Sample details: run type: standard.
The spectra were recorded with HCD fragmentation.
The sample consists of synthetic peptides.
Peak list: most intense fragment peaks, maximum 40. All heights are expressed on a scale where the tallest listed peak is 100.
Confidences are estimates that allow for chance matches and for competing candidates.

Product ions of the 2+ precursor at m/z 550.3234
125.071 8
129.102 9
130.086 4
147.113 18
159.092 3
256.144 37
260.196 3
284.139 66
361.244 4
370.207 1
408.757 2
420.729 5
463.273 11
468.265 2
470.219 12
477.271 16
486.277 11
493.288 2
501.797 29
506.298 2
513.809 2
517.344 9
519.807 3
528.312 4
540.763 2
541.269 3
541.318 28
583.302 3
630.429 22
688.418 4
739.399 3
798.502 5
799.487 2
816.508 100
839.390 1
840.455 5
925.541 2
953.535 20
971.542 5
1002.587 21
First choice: PWWLRTLK [99%]
Modified residues: none
Elemental formula: C55H82N14O10
Calculated monoisotopic mass: 1098.6338 Da
Share of listed intensity explained: 88%
Measured neutral mass: 1098.632 Da
Stretches of unproven order: none
Peaks accounted for: y1-H2O at 129.102, y1-NH3 at 130.086, y1 at 147.113, imm. W at 159.092, a2 at 256.144, y2 at 260.196, b2 at 284.139, y3 at 361.244, b5 2+ at 370.207, y6 2+ at 408.757, b6 2+ at 420.729, b7-H2O 2+ at 468.265, b3 at 470.219, b7 2+ at 477.271, y7-NH3 2+ at 493.288, y7 2+ at 501.797, y4 at 517.344, precursor-H2O 2+ at 541.318, b4 at 583.302, y5 at 630.429, b5 at 739.399, y6-H2O at 798.502, y6-NH3 at 799.487, y6 at 816.508, b6 at 840.455, a7 at 925.541, b7 at 953.535, y7 at 1002.587